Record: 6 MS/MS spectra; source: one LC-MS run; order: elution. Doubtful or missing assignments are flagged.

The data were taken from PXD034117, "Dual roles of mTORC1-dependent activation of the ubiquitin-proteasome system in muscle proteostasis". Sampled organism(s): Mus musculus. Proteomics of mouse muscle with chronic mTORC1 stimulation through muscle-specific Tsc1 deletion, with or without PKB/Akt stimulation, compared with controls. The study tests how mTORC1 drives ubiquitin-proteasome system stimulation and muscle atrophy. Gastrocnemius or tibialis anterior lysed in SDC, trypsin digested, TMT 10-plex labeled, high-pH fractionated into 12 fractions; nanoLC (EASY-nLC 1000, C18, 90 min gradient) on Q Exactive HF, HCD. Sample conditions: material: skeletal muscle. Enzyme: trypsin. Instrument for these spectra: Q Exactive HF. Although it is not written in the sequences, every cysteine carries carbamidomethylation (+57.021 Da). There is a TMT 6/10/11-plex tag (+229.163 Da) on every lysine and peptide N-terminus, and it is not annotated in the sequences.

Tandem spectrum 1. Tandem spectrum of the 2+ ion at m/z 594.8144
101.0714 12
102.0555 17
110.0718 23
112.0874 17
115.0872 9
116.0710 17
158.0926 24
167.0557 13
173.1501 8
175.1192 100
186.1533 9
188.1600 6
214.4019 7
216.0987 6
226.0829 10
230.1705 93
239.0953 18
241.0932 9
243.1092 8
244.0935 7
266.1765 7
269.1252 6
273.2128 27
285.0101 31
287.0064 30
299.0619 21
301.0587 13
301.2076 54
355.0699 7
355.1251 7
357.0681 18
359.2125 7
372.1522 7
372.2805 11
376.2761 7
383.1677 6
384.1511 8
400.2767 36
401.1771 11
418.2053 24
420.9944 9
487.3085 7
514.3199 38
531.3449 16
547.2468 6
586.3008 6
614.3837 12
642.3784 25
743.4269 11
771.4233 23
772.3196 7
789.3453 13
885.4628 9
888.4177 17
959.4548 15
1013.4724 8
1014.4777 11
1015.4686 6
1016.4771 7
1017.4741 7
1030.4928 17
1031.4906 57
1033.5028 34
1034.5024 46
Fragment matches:
175.1192	y1
789.3453	y7
888.4177	y8
301.2076	b1
400.2767	b2
487.3085	b3
885.4628	b7
1014.4777	b8
158.0926	y1-NH3
401.1771	y3-H2O
772.3196	y7-NH3
273.2128	a1
372.2805	a2
586.3008	precursor-NH3++
102.0555	imm. E
112.0874	imm. R-NH3
230.1705	whole tag
Assignment: AVSPEGDER (less likely)

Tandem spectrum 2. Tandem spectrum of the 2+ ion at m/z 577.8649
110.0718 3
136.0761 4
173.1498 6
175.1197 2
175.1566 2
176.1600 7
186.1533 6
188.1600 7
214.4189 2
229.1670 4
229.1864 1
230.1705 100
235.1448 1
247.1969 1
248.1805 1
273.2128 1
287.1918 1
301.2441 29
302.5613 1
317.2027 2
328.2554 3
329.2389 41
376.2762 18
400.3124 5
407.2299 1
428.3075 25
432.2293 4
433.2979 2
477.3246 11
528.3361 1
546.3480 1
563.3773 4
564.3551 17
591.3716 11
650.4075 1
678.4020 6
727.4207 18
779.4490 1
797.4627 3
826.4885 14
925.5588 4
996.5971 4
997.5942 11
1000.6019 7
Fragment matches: no ion series assigned
Assignment: unidentified

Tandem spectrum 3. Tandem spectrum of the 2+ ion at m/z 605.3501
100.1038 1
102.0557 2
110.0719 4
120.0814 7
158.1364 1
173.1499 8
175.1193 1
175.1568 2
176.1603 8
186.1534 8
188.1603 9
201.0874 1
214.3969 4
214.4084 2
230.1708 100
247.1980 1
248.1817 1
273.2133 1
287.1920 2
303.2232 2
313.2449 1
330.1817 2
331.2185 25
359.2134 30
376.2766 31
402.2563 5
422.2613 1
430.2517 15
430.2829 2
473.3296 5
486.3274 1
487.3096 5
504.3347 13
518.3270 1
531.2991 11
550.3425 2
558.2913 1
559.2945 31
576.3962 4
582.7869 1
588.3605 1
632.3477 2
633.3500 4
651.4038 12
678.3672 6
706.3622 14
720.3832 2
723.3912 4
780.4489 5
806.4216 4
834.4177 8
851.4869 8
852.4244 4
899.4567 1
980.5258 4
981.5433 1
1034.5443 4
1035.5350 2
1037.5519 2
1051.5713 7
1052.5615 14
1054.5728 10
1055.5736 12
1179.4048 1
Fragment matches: no ion series assigned
Assignment: no reliable match

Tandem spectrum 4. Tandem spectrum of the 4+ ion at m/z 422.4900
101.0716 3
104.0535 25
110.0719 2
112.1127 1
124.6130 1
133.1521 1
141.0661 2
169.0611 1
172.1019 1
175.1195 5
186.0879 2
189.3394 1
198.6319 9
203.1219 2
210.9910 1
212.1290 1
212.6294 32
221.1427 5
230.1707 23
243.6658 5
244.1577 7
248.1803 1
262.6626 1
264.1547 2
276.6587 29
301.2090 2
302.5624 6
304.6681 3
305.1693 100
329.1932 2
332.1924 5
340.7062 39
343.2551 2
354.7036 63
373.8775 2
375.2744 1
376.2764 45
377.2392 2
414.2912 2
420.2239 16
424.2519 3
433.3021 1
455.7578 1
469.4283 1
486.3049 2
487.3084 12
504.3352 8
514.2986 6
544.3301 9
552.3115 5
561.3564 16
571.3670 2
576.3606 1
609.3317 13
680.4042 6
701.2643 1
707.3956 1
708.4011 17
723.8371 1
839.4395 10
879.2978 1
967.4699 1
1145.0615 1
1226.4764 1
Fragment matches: no ion series assigned
Assignment: no peptide assigned

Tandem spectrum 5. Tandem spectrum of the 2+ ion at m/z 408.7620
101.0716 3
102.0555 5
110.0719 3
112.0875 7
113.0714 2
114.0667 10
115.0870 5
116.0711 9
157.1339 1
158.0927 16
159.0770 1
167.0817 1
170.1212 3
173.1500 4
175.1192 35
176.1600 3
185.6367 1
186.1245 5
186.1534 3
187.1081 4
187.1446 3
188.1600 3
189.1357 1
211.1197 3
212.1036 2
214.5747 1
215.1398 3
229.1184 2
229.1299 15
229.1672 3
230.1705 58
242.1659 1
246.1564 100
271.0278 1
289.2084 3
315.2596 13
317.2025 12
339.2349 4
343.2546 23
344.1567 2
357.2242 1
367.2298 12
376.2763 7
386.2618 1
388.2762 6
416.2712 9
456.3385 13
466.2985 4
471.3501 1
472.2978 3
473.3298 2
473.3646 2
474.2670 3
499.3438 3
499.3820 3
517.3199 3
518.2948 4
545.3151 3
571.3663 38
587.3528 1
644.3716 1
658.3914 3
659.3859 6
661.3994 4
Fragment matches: no ion series assigned
Assignment: no peptide assigned

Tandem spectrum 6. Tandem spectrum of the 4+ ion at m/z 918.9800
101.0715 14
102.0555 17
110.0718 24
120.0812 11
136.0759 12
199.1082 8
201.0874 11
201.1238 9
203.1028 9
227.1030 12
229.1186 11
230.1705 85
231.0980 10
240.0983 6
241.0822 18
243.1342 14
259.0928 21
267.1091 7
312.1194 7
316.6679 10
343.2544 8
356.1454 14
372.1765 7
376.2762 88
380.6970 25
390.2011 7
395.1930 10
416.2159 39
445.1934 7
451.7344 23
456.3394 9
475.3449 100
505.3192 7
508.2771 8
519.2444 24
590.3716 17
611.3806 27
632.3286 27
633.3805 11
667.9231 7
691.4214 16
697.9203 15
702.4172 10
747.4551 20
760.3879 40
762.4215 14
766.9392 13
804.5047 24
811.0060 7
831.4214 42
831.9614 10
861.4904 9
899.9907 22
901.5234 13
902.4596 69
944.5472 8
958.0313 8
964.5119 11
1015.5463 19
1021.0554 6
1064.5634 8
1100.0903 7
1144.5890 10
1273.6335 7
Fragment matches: no ion series assigned
Assignment: no reliable match